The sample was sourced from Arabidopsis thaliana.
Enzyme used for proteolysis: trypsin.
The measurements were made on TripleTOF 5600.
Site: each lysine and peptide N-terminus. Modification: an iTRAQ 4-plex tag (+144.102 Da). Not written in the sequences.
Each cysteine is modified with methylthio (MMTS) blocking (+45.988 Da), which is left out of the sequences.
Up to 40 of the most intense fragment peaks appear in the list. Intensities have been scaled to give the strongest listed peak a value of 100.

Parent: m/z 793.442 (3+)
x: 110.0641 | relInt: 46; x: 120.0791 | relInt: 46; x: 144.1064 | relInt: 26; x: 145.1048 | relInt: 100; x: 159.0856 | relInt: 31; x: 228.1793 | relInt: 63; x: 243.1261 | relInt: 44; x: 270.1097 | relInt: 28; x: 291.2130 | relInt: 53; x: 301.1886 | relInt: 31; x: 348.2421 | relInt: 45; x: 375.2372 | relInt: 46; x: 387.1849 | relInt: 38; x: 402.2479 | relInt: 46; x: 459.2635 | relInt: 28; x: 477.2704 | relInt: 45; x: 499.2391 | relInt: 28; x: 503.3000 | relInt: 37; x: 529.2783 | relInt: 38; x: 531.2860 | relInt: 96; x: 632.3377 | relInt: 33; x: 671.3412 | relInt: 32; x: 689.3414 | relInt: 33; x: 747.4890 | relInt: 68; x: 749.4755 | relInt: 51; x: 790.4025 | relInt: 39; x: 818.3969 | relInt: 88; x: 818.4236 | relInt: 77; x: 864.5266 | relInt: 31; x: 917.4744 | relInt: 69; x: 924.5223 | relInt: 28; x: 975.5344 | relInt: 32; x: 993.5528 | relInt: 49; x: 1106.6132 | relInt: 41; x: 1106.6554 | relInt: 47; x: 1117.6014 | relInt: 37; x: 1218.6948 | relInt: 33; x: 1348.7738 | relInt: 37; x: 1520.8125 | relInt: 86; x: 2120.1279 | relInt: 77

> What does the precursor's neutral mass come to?
Computed: 2377.304 Da. Method: (m/z − 1.00728) × 3.

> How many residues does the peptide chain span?
18 amino acid residues.

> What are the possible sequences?
ISGETGEVLELLEDKEGK
Confidence: 99%

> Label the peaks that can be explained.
{"y1": 291.2130, "y2": 348.2421, "y4++": 375.2372, "internal-TGEV": 387.1849, "b3": 402.2479, "y3-H2O": 459.2635, "y3": 477.2704, "b4": 531.2860, "b5": 632.3377, "b6-H2O": 671.3412, "y4": 749.4755, "a7": 790.4025, "b7": 818.3969, "b8": 917.4744, "y14++": 924.5223, "y6-H2O": 975.5344, "y6": 993.5528, "y7": 1106.6132, "y9": 1348.7738}

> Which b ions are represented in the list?
b3, b4, b5, b7 and b8.